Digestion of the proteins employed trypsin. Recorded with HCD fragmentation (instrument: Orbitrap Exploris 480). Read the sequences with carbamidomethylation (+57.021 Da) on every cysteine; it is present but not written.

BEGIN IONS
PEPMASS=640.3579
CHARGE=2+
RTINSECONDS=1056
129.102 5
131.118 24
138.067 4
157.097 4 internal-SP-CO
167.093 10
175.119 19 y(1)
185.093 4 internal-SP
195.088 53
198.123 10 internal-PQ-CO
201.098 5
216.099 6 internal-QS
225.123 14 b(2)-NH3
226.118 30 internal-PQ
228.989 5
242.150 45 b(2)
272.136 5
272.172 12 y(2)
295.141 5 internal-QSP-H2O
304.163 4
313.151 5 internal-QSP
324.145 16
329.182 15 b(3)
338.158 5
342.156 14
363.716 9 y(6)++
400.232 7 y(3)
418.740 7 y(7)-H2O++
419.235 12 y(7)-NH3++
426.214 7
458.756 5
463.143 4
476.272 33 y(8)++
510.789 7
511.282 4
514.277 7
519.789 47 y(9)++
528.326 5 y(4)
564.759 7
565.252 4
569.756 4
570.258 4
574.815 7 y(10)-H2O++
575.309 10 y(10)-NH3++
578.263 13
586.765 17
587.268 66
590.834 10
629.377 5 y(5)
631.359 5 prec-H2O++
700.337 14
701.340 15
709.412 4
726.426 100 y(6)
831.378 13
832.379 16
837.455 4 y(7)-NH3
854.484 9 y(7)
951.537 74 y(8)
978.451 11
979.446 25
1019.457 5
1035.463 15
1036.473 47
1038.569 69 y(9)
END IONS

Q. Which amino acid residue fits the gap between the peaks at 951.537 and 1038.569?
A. gap=87.032; residue=serine (S); residue mass=87.032

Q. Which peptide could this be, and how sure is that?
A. LQSPQPTKQPR (confidence 99%)

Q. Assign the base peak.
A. Ion: y(6). m/z: 726.426. Corresponds to the last 6 residues (PTKQPR), charge 1+.